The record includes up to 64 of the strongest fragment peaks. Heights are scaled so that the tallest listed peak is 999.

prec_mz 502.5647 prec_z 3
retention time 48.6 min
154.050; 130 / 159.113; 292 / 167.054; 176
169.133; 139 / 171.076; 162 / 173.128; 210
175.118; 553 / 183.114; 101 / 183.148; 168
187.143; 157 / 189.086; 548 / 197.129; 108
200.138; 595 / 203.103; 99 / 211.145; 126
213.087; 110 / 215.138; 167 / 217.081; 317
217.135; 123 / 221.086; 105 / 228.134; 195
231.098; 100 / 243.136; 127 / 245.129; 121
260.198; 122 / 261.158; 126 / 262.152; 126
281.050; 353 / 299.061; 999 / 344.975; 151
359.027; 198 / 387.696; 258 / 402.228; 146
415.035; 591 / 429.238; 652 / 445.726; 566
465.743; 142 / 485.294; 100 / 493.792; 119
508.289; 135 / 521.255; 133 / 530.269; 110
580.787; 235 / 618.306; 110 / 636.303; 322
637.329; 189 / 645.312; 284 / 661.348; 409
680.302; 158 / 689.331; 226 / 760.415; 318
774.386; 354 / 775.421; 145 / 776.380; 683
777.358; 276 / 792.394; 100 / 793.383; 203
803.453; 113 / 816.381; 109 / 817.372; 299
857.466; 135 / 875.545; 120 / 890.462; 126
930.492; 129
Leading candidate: SEETEGVHEVFSR (very high, 99%)
Monoisotopic mass: 1504.6794 Da; Error: -4.7 ppm; Intensity explained: 26%; Bond coverage: 9 of 12; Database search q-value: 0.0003; Precursor neutral mass: 1504.672 Da; Termini: one end was not made by the enzyme; Residues the ladder does not order: S1-E2, G6-V7, V10-F11
Fragment matches:
154.050; 130 (n/a) / 159.113; 292 (n/a) / 167.054; 176 (n/a)
169.133; 139 (n/a) / 171.076; 162 (n/a) / 173.128; 210 (n/a)
175.118; 553 (y1) / 183.114; 101 (n/a) / 183.148; 168 (n/a)
187.143; 157 (n/a) / 189.086; 548 (a2) / 197.129; 108 (n/a)
200.138; 595 (n/a) / 203.103; 99 (n/a) / 211.145; 126 (n/a)
213.087; 110 (n/a) / 215.138; 167 (n/a) / 217.081; 317 (b2)
217.135; 123 (n/a) / 221.086; 105 (n/a) / 228.134; 195 (n/a)
231.098; 100 (n/a) / 243.136; 127 (n/a) / 245.129; 121 (y2-NH3)
260.198; 122 (n/a) / 261.158; 126 (n/a) / 262.152; 126 (y2)
281.050; 353 (n/a) / 299.061; 999 (n/a) / 344.975; 151 (n/a)
359.027; 198 (n/a) / 387.696; 258 (y6(2+)) / 402.228; 146 (n/a)
415.035; 591 (n/a) / 429.238; 652 (n/a) / 445.726; 566 (n/a)
465.743; 142 (y8(2+)) / 485.294; 100 (n/a) / 493.792; 119 (n/a)
508.289; 135 (y4) / 521.255; 133 (y9-H2O(2+)) / 530.269; 110 (y9(2+))
580.787; 235 (y10(2+)) / 618.306; 110 (n/a) / 636.303; 322 (y11-H2O(2+))
637.329; 189 (y5) / 645.312; 284 (y11(2+)) / 661.348; 409 (n/a)
680.302; 158 (n/a) / 689.331; 226 (n/a) / 760.415; 318 (n/a)
774.386; 354 (y6) / 775.421; 145 (n/a) / 776.380; 683 (n/a)
777.358; 276 (n/a) / 792.394; 100 (n/a) / 793.383; 203 (n/a)
803.453; 113 (n/a) / 816.381; 109 (n/a) / 817.372; 299 (n/a)
857.466; 135 (n/a) / 875.545; 120 (n/a) / 890.462; 126 (n/a)
930.492; 129 (y8)

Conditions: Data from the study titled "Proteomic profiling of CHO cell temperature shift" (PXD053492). The material is from Cricetulus griseus. Conditions of this sample: strain: CHO-K1 (monoclonal antibody producing); material: cells; medium: SFM-II; treatment: temperature shift to 31 °C. The protease here was trypsin. MS instrument: Orbitrap Eclipse | fragmentation: HCD.